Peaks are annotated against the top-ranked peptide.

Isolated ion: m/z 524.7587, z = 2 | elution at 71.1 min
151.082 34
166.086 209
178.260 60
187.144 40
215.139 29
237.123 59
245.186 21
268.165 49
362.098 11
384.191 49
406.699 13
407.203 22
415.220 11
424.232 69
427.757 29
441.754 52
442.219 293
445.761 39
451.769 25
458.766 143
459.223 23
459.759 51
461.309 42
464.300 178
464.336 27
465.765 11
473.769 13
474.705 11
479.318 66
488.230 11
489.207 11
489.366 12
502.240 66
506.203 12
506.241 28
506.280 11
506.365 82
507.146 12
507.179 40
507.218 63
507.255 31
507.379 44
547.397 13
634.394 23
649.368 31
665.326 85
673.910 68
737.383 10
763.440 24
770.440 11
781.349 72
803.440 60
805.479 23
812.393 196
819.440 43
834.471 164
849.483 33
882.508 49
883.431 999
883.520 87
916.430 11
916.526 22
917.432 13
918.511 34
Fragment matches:
  883.43 b9
  166.09 y1
  812.39 b8
  665.33 b7
  781.35 y7
  237.12 y2
  268.17 b3
  384.19 y3
Likeliest peptide: VPAPDGQFAF [90%]
Formula: C50H69N11O14
Protein match: Transcription factor HES-1 (HES1, Q14469)
Protein positions: 222-231
Taxon: Homo sapiens
Measured neutral mass: 1047.503 Da
Probable co-eluting peptide: TIAEIKNLF (2+), giving b2 215.14, b4 415.22, y5 634.39, b7 770.44, y7 834.47, b8 883.52

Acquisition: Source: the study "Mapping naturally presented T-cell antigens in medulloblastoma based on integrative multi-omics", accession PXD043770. The specimen is from Homo sapiens. The sample: material: brain tumor tissue; clinical group: medulloblastoma; extract: HLA class I immunoprecipitation (W6/32). No protease was used to prepare these peptides. Acquisition details: instrument Orbitrap Fusion Lumos, fragmentation CID.